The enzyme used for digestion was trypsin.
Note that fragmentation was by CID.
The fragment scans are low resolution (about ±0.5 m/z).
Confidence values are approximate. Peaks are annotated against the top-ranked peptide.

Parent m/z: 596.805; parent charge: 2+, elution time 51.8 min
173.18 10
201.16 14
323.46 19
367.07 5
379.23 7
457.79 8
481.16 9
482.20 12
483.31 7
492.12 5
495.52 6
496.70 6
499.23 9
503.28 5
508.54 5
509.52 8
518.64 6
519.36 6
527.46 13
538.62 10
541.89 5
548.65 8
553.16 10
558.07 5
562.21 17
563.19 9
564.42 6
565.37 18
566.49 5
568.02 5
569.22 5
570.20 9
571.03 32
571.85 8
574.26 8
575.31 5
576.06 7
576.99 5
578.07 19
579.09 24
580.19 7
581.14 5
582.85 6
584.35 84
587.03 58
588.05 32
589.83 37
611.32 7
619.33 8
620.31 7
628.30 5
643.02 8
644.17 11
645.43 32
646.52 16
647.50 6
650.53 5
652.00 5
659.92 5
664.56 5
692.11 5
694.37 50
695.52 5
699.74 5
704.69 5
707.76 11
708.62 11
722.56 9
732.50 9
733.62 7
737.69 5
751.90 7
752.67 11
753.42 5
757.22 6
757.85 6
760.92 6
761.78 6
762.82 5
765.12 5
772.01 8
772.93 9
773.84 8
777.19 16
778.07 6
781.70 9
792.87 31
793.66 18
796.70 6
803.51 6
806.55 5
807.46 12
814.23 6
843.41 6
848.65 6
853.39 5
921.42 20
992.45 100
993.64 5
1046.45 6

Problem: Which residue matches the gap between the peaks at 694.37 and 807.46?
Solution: Gap 113.09: leucine or isoleucine (L/I), residue mass 113.08.

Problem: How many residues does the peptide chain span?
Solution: A total of 10 residues.

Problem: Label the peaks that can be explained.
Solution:
379.23: y3 +MTK
565.37: y4 +W
694.37: y5 +E
807.46: y6 +I
921.42: y7 +N
992.45: y8 +A
201.16: b2 +TV
499.23: b5 +ANI
628.30: b6 +E
1046.45: b9 +WMT
482.20: b5-NH3
611.32: b6-NH3
173.18: a2
566.49: y4 isotope
695.52: y5 isotope
993.64: y8 isotope

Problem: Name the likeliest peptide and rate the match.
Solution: TVANIEWMTK (0.99)